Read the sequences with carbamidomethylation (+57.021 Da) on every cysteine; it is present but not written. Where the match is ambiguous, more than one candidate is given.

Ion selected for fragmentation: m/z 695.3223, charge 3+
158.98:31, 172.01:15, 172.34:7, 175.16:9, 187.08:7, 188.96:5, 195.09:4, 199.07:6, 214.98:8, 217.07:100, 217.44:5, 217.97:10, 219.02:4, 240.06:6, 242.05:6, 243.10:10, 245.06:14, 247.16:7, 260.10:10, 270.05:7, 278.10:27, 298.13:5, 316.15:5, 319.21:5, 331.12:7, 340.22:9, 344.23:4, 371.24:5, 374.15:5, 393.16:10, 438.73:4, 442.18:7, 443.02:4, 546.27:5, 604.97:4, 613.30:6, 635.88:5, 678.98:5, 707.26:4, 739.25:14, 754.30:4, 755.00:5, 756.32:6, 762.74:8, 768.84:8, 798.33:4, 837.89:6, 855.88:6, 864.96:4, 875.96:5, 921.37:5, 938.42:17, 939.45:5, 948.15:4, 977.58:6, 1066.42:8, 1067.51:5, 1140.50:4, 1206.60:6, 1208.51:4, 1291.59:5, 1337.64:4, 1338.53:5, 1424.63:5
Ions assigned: y2 at 278.10, y3 at 393.16, y8 at 938.42, y9 at 1066.42, y13++ at 762.74, y15++ at 855.88, b2 at 245.06, b3 at 374.15, y2-H2O at 260.10, y8-NH3 at 921.37, y11-NH3 at 1291.59, a2 at 217.07, y4-H2O+++ or y4-NH3+++ at 158.98, y8 isotope at 939.45, y9 isotope at 1067.51
Sequence: MIESVTDNQKSTEEVDMK - 90%
PTMs: none | Mass error: +0.1 ppm | Bond coverage: 7 of 17 | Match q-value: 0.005 | Protein: Ubiquitin carboxyl-terminal hydrolase 16 (USP16, Q9Y5T5) | Position in protein: 521-538 | Taxon: Homo sapiens | Measured neutral mass: 2082.945 Da

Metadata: The biological material was derived from Homo sapiens. Sample conditions: strain: U2OS; material: cell lysate immunoprecipitate; treatment: untreated control; antibody: control IgG; extract: immunoprecipitation, on-bead digestion. Digestion: trypsin. Note that the data were acquired on Orbitrap Fusion Lumos with HCD fragmentation. Fragment tolerance: 0.5 m/z.